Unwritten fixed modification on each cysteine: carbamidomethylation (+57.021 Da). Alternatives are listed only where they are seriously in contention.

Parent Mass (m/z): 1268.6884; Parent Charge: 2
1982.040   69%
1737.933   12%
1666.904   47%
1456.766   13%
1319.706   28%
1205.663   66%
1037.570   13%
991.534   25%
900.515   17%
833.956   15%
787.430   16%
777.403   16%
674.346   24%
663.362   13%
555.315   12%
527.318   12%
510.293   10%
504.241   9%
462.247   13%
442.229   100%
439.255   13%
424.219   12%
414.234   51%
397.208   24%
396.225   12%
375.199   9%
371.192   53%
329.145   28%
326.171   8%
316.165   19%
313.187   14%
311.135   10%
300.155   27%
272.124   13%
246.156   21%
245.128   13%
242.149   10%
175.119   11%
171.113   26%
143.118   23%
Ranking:
#1 GIEAAIPFAPLHNPAHLIGIEEAR	0.99
Modifications: none | Chemical formula: C116H182N32O32 | Theoretical neutral mass: 2535.3598 Da | Precursor mass error: +1.0 ppm | Intensity explained: 77% | Protein match: Acetate kinase (ackA, B4EZD9) | Protein positions: 112-135 | Organism: Proteus mirabilis | Measured neutral mass: 2535.362 Da | Order not shown by the fragments: G1-I2, P7-F8, P10-L11, P14-A15, G19-I20
Peaks accounted for: 175.119 (y1), 246.156 (y2), 375.199 (y3), 504.241 (y4), 674.346 (y6), 787.430 (y7), 900.515 (y8), 1037.570 (y9), 1205.663 (y11), 1319.706 (y12), 1456.766 (y13), 1666.904 (y15), 833.956 (y15 2+), 1737.933 (y16), 991.534 (y18 2+), 171.113 (b2), 300.155 (b3), 371.192 (b4), 442.229 (b5), 555.315 (b6), 424.219 (b5-H2O), 143.118 (a2), 414.234 (a5), 527.318 (a6), 245.128 (internal-PF), 272.124 (internal-EAA), 316.165 (internal-PFA), 462.247 (internal-PLHN), 663.362 (internal-PFAPLH)

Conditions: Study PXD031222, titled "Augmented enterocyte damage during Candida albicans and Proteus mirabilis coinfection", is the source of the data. The study's record names Candida albicans and Proteus mirabilis HI4320. Sample details: strain: HI4320; medium: KBM cell culture medium; treatment: none (unconditioned medium); time: 5 h. Proteolysis was carried out with trypsin. The peptides were measured on Q Exactive HF.